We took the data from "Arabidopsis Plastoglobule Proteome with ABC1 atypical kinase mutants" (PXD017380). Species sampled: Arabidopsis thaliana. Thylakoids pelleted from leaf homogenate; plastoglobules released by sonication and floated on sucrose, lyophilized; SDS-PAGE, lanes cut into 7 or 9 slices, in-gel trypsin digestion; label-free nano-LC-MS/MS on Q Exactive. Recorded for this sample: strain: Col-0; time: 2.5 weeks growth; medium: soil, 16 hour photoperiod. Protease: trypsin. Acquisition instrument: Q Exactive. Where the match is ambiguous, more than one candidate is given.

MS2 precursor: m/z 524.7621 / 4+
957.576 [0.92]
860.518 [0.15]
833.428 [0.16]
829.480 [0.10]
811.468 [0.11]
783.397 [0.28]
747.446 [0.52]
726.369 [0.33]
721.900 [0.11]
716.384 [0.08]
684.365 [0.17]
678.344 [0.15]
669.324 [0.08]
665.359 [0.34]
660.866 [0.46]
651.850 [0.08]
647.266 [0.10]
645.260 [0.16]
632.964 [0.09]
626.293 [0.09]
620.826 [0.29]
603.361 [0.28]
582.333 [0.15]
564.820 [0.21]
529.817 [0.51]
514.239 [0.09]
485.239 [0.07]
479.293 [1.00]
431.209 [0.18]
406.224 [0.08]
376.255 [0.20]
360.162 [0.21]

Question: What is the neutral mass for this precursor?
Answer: Evaluating 4 × (m/z − 1.00728) gives 2095.019 Da.

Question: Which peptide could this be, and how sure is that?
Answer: MEVATDEDFTPIKQDTKK
ID confidence: very strong

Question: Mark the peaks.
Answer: b3 (360.162), y3 (376.255), y8++ (479.293), b5-H2O (514.239), y9++ (529.817), y10++ (603.361), b6 (647.266), y11-H2O++ (651.850), y11++ (660.866), y12-H2O++ (716.384), y6 (747.446), y14++ (833.428), y7 (860.518), y8 (957.576)

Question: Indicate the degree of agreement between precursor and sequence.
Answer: +2.4 ppm, based on a calculated m/z of 524.7609.

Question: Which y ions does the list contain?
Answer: y3, y6, y7, y8, y9, y10, y11 and y14.

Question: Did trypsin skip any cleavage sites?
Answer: Missed after K13 and K17; count 2.